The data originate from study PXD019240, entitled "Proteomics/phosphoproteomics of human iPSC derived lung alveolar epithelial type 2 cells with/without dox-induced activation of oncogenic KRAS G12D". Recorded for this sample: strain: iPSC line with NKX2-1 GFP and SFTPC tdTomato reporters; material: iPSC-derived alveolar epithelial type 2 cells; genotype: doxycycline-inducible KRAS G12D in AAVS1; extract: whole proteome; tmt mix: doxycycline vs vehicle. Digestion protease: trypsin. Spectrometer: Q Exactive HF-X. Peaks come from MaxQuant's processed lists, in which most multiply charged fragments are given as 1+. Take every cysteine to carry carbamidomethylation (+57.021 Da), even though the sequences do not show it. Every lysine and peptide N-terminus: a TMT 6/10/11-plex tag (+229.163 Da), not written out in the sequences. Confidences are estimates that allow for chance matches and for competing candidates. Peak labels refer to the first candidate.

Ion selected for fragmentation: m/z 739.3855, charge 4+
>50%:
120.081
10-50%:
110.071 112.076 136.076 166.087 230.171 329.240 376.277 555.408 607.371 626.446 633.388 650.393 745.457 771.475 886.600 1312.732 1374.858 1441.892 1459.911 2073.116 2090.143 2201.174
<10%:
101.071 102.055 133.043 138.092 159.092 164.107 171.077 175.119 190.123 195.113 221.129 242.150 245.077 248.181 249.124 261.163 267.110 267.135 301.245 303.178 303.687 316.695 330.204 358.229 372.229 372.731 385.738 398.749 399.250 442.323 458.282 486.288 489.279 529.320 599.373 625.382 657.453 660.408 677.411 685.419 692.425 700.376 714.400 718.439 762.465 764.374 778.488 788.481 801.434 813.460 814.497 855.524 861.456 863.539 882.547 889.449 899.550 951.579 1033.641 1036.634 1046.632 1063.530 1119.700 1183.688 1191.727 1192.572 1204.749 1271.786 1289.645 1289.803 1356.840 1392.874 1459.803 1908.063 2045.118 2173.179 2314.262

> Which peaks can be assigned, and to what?
166.087,y1+ +F
267.135,y2+ +T
329.240,b1+ +V
442.323,b2+ +L
555.408,b3+ +L
626.446,b4+ +A
886.600,b6+ +LF
1046.632,b7+ +C
1183.688,b8+ +H
1312.732,b9+ +E
2073.116,b15+
2201.174,b16+ +Q
2314.262,b17+ +L
249.124,y2-H2O+
764.374,y13-H2O++
301.245,a1+
2045.118,a15+
2173.179,a16+
101.071,Imm-Q
102.055,Imm-E
110.071,Imm-H
120.081,Imm-F
133.043,Imm-C(cam)
230.171,tag ion

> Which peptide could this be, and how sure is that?
VLLALFCHEPCRPLHQLATDSTF (0.99)

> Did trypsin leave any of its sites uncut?
Zero.